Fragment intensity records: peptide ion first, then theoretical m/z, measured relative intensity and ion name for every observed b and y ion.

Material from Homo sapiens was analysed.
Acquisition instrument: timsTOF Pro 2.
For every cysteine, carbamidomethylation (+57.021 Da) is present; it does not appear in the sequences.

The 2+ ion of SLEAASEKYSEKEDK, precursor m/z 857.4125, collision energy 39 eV
```text
330.1660(93) = b3
391.1823(52) = y3
472.2402(68) = b5
898.4153(36) = y7
979.4731(78) = b9
1066.5051(100) = b10
1323.6427(18) = b12
```

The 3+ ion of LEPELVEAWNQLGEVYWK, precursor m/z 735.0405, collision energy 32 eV
```text
340.1867(47) = b3
496.2554(63) = y3
582.3134(66) = b5
681.3818(44) = b6
761.8699(100) = y12(2+)
781.3879(46) = y6
811.4041(35) = y13(2+)
894.4720(44) = y7
980.9938(73) = y16(2+)
1022.5306(46) = y8
1067.5408(64) = b9
1136.5735(35) = y9
1181.5837(81) = b10
1309.6423(55) = b11
```

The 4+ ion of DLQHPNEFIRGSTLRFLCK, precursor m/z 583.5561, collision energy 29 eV
```text
357.1768(64) = b3
494.2358(77) = b4
541.2948(39) = y9(2+)
625.8174(79) = b10(2+)
705.3315(34) = b6
723.3970(31) = y5
749.4216(52) = y12(2+)
813.9429(66) = y13(2+)
834.3741(100) = b7
870.9644(45) = y14(2+)
919.4907(86) = y15(2+)
937.5288(32) = y7
981.4424(42) = b8
```

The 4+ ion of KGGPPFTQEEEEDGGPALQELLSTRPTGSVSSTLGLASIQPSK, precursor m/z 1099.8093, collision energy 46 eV
```text
331.1976(65) = y3
459.2562(56) = y4
557.8270(81) = y11(2+)
572.3402(82) = y5
659.3723(53) = y6
685.3668(83) = b7
730.4094(63) = y7
766.4199(54) = y16(2+)
843.4935(54) = y8
900.5149(63) = y9
984.4527(74) = b19(2+)
994.0446(71) = y20(2+)
1037.5605(65) = y21(2+)
1094.1027(87) = y22(2+)
1105.5160(100) = b21(2+)
1150.6447(65) = y23(2+)
1215.1659(36) = y24(2+)
1334.1484(92) = b25(2+)
```

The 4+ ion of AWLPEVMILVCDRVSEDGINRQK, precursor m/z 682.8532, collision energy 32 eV
```text
258.1237(100) = b2
358.2141(93) = y6(2+)
371.2078(40) = b3
415.7276(51) = y7(2+)
651.3497(46) = y11(2+)
715.4210(28) = y6
788.8785(71) = y13(2+)
830.4479(25) = y7
838.4127(53) = y14(2+)
894.9547(54) = y15(2+)
951.4967(58) = y16(2+)
1017.0170(37) = y17(2+)
1046.5225(25) = y9
1066.5511(41) = y18(2+)
1131.0725(62) = y19(2+)
1312.6792(46) = b11
```

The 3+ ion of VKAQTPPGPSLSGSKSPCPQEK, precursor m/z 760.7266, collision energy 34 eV
```text
276.1554(47) = y2
313.1870(99) = b6(2+)
528.3140(77) = b5
602.7850(100) = y11(2+)
718.3988(7) = b15(2+)
758.3502(68) = y6
828.4065(69) = y16(2+)
845.3822(46) = y7
876.9329(67) = y17(2+)
927.4567(52) = y18(2+)
963.5258(47) = b10
1003.0122(63) = b20(2+)
1027.0046(52) = y20(2+)
1204.5626(16) = y11
```

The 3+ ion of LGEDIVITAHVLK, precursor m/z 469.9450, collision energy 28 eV
```text
260.1969(65) = y2
359.2653(39) = y3
415.1823(52) = b4
440.7844(82) = y8(2+)
496.3242(30) = y4
497.3264(44) = y9(2+)
525.2849(28) = b10(2+)
528.2664(28) = b5
567.3613(38) = y5
627.3348(48) = b6
631.3611(41) = b12(2+)
668.4090(72) = y6
740.4189(29) = b7
781.4930(100) = y7
880.5615(43) = y8
1108.6725(28) = y10
```

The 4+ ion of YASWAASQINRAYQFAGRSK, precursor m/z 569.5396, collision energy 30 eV
```text
447.2674(58) = y4
518.3045(42) = y5
579.2562(32) = b5
649.3416(73) = y11(2+)
665.3729(54) = y6
705.8837(100) = y12(2+)
769.9130(43) = y13(2+)
793.4315(48) = y7
813.4290(71) = y14(2+)
848.9475(65) = y15(2+)
884.4661(95) = y16(2+)
956.4948(53) = y8
```

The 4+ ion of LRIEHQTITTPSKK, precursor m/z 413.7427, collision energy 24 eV
```text
230.1499(17) = y4(2+)
275.2078(29) = y2
325.1927(39) = b5(2+)
331.1976(31) = y6(2+)
362.2398(29) = y3
389.2219(78) = b6(2+)
439.7458(59) = b7(2+)
459.2926(100) = y4
496.2878(40) = b8(2+)
512.3191(44) = b4
546.8116(22) = b9(2+)
560.3402(29) = y5
597.3355(28) = b10(2+)
649.3780(71) = b5
661.3879(24) = y6
774.4720(17) = y7
777.4366(43) = b6
878.4843(23) = b7
991.5684(22) = b8
```

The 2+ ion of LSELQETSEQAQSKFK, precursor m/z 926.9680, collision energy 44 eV
```text
294.1812(60) = y2
330.1660(41) = b3
422.2762(55) = y3
443.2500(55) = b4
509.3082(9) = y4
571.3086(46) = b5
637.3668(80) = y5
801.3989(37) = b7
836.4625(45) = y7
965.5051(38) = y8
1017.4735(85) = b9
1052.5371(65) = y9
1153.5848(71) = y10
1282.6273(58) = y11
1410.6859(100) = y12
1523.7700(59) = y13
```

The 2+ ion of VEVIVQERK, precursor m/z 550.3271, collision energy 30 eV
```text
229.1183(65) = b2
303.2139(50) = y2
328.1867(84) = b3
560.3151(58) = y4
659.3835(87) = y5
772.4676(57) = y6
871.5359(100) = y7
953.5414(51) = b8
```

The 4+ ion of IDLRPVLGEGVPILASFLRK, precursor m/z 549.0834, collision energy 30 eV
```text
229.1183(16) = b2
298.1818(33) = b5(2+)
342.2024(5) = b3
347.7159(10) = b6(2+)
361.2214(25) = y6(2+)
404.2580(12) = b7(2+)
416.2980(20) = y3
474.3055(15) = y8(2+)
497.2900(13) = b9(2+)
498.3035(13) = b4
522.8318(100) = y9(2+)
525.8007(16) = b10(2+)
563.3664(13) = y4
572.3661(18) = y10(2+)
575.3350(16) = b11(2+)
595.3562(6) = b5
600.8768(23) = y11(2+)
623.8613(9) = b12(2+)
650.3984(32) = y5
665.3981(16) = y12(2+)
693.9088(18) = y13(2+)
694.4246(44) = b6
721.4355(61) = y6
750.4509(15) = y14(2+)
807.5087(22) = b7
834.5196(42) = y7
848.5114(6) = y16(2+)
864.5302(18) = b8
947.6036(16) = y8
993.5728(10) = b9
1044.6564(38) = y9
1050.5942(21) = b10
1149.6626(11) = b11
1386.8103(6) = y13
```

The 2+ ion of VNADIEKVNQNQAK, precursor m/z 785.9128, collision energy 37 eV
```text
400.1827(71) = b4
513.2667(100) = b5
642.3093(66) = b6
702.3529(95) = y6
770.4043(87) = b7
801.4213(58) = y7
869.4727(51) = b8
929.5163(44) = y8
983.5156(24) = b9
1058.5588(65) = y9
1171.6429(34) = y10
1286.6699(65) = y11
1353.6757(8) = b12
```